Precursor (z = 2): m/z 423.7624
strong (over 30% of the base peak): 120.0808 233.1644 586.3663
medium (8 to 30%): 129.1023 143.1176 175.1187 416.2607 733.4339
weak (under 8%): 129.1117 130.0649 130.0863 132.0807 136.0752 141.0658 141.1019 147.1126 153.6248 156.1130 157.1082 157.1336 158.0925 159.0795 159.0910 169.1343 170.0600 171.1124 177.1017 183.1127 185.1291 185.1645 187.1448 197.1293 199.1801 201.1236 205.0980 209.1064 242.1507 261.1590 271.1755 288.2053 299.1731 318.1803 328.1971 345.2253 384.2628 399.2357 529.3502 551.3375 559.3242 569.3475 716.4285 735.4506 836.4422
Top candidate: IFGLAGLR, uncertain; alternatively LFGLAGLR, uncertain
Mass alone cannot separate the I and L versions.
Observed mass: 845.510 Da
Identified fragments for the first candidate:
- 120.0808: Imm-F
- 129.1117: Imm-R
- 143.1176: internal GL-CO
- 157.1082: y1-H2O
- 157.1336: internal LA-CO
- 158.0925: y1-NH3
- 171.1124: internal GL
- 175.1187: y1
- 177.1017: internal FG-CO
- 185.1291: internal LA
- 205.0980: internal FG
- 233.1644: a2
- 242.1507: internal GLA
- 261.1590: b2
- 271.1755: y2-NH3
- 288.2053: y2
- 299.1731: internal GLAG
- 318.1803: b3
- 328.1971: y3-NH3
- 345.2253: y3
- 399.2357: y4-NH3
- 416.2607: y4
- 529.3502: y5
- 559.3242: b6
- 586.3663: y6
- 733.4339: y7

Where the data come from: The peptides come from proteins digested with trypsin. The fragmentation method was HCD, and the measurements were made on Q Exactive.